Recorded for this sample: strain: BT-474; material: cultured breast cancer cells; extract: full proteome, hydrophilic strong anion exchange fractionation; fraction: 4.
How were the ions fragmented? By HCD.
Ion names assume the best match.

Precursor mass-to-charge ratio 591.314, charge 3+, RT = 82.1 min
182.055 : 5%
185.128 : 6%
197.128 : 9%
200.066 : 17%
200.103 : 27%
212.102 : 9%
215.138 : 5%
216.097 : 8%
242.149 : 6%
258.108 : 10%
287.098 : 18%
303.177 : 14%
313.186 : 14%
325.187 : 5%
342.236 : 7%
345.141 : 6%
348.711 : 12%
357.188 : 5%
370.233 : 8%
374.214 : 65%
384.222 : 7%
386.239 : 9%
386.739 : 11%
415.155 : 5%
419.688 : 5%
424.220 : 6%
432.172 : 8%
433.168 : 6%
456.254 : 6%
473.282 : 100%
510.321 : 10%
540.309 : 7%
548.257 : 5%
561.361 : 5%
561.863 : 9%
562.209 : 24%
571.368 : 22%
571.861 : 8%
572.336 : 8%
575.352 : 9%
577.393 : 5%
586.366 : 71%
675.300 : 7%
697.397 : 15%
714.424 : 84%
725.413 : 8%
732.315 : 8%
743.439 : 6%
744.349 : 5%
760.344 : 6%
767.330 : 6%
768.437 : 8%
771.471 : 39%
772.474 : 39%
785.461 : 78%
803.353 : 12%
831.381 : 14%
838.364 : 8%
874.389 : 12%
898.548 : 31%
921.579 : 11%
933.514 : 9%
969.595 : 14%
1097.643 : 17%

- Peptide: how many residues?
  It contains 17 residues.

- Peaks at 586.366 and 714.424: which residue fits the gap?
  Taking the difference yields 128.058, in agreement with glutamine (Q), residue mass 128.059.

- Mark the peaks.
  303.177 -> y2; 374.214 -> y3; 473.282 -> y4; 586.366 -> y5; 714.424 -> y6; 785.461 -> y7; 898.548 -> y8; 1097.643 -> y11; 433.168 -> b4; 562.209 -> b5; 732.315 -> b7; 803.353 -> b8; 874.389 -> b9; 357.188 -> y3-NH3; 456.254 -> y4-NH3; 697.397 -> y6-NH3; 768.437 -> y7-NH3; 725.413 -> y14-H2O 2+; 200.066 -> b2-H2O; 287.098 -> b3-H2O; 415.155 -> b4-H2O; 185.128 -> AL internal; 200.103 -> AQ internal; 216.097 -> SQ internal; 242.149 -> QL internal; 258.108 -> QE internal; 313.186 -> LAQ internal; 345.141 -> SQE internal; 384.222 -> ALAQ internal; 432.172 -> SSQE internal

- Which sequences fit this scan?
  [Carbamyl]-SSSQELGAALAQLVAQR
Match confidence: very high

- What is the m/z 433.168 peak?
  m/z 433.168 represents b4, namely the first 4 residues (SSSQ), charge 1+.